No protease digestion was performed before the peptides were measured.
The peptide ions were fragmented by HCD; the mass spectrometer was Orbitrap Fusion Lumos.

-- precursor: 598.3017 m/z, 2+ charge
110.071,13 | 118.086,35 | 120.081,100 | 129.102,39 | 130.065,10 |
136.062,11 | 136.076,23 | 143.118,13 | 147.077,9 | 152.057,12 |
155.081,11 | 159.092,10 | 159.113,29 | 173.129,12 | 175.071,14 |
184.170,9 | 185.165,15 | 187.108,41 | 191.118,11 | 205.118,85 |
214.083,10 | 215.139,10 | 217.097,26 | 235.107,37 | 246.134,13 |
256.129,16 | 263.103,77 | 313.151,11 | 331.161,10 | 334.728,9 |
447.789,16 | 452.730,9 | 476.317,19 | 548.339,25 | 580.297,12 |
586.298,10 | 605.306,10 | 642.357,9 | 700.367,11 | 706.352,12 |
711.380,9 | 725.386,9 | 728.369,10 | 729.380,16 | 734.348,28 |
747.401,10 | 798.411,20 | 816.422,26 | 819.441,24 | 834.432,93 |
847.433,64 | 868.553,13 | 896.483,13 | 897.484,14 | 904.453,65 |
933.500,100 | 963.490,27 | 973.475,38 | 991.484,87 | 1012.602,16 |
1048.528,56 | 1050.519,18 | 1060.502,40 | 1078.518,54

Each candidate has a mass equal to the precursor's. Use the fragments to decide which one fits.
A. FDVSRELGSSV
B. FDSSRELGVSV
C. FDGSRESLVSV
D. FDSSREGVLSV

Option A, FDVSRELGSSV.

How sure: secure
Annotation: 118.09 y1 | 120.08 F immonium | 147.08 internal SS-CO | 175.07 internal SS | 187.11 y2-H2O | 205.12 y2 | 235.11 a2 | 263.10 b2 | 331.16 y4-H2O | 452.73 b8²⁺ | 605.31 b5 | 706.35 a6 | 734.35 b6 | 747.40 y7 | 816.42 y8-H2O | 819.44 a7 | 834.43 y8 | 847.43 b7 | 904.45 b8 | 933.50 y9 | 963.49 a9 | 973.48 b9-H2O | 991.48 b9 | 1048.53 y10 | 1050.52 a10 | 1060.50 b10-H2O | 1078.52 b10